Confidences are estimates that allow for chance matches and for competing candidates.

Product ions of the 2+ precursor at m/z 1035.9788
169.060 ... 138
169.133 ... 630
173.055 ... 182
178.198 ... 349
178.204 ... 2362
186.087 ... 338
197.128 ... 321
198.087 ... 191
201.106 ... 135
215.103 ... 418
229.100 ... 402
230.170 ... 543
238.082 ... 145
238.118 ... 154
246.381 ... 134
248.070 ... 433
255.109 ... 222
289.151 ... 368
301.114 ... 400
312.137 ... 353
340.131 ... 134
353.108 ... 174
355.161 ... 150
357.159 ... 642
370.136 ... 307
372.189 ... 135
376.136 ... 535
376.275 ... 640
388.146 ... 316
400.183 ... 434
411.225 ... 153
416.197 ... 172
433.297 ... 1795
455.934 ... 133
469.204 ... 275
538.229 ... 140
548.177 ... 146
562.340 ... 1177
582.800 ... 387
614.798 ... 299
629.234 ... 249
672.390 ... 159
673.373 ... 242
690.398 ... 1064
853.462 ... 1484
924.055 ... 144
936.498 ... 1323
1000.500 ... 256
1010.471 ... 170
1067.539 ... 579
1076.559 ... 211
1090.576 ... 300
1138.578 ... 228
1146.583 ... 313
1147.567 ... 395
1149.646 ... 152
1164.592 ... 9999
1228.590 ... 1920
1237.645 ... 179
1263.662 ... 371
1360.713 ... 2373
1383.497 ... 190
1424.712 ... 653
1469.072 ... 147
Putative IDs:
1. VDGQSC[+57.0215]PVPMM[+15.9949]YQEGK[+229.1629] [85%]
2. VDGQSC[+57.0215]PVPM[+15.9949]MYQEGK[+229.1629] [15%]
Same sequence; the site is what is uncertain.
Modifications: carbamidomethylation on C6, oxidation on M11 and a TMT 6/10/11-plex tag on K16; Chemical formula: C84[13C]4H140N21[15N]O29S3; Explained intensity: 73%; Backbone bonds with an ion: 10 of 15; Source protein: Antithrombin-III (Serpinc1, P32261); Residues: 275-290; Order not fixed by the main ion series: V1-D2, G3-Q4, S5-C6, P7-V8, P9-M10
Assignments (best match):
ion	m/z
b2	215.103
intact tag	230.170
internal DGQ	301.114
internal C[+57.0215]PV	357.159
a4	372.189
internal PMM[+15.9949]	376.136
y1	376.275
internal DGQS	388.146
b4	400.183
y2	433.297
b5-H2O	469.204
y3	562.340
y8-CH4SO++	582.800
y8++	614.798
b6-H2O	629.234
y4-H2O	672.390
y4-NH3	673.373
y4	690.398
y5	853.462
y6-CH4SO	936.498
y6	1000.500
y7-CH4SO	1067.539
y8-CH4SO	1164.592
y8	1228.590
y9-CH4SO	1263.662
y10-CH4SO	1360.713
y10	1424.712

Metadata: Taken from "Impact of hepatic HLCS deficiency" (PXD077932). The sample is from Mus musculus. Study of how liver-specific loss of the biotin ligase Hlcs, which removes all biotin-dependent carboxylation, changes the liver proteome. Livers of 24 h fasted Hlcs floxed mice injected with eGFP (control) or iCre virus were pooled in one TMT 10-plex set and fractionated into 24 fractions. Sample conditions: run type: fraction series; material: liver; genotype: Hlcs floxed; time: 24 h fasted; tmt mix: eGFP-injected control and iCre-injected Hlcs liver knockout; fraction: 11. The digest was prepared with trypsin. Instrument: Orbitrap Fusion Lumos; fragmentation: HCD.